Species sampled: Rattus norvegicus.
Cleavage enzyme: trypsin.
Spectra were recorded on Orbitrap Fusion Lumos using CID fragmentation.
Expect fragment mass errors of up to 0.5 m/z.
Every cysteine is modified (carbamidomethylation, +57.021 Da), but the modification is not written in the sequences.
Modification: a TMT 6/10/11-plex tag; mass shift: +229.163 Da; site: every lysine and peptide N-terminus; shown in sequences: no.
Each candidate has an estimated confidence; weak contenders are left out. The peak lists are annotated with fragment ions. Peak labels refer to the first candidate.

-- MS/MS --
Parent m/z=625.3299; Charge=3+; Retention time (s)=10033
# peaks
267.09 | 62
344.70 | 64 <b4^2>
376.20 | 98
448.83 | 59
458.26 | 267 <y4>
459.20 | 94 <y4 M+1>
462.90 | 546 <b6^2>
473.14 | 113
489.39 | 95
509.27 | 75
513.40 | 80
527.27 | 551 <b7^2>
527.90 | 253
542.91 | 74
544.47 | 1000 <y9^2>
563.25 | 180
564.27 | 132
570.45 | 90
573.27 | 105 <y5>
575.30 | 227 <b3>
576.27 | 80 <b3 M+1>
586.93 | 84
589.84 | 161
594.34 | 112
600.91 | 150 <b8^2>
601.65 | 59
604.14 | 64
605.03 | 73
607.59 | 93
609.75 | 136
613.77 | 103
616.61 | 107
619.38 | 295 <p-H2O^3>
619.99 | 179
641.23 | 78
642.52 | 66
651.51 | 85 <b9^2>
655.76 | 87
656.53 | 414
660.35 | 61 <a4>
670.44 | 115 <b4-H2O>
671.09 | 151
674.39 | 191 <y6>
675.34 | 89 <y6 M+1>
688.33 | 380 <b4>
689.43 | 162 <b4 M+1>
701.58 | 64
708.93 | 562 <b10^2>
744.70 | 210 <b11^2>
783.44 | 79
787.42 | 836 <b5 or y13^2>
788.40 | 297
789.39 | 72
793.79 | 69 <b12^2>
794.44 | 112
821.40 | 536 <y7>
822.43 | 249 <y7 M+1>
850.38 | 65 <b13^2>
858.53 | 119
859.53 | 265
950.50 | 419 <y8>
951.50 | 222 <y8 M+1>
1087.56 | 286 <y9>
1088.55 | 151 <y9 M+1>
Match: ACNLVHEFTDAVIR, probability 99%
Modified residues: only the fixed ones
Molecular formula: C79[13C]4H133N22[15N]O24S
Monoisotopic mass: 1872.9719 Da
Error: -2.2 ppm
Intensity explained: 65%
Bonds covered: 11 of 13
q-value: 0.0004
Precursor neutral mass: 1872.968 Da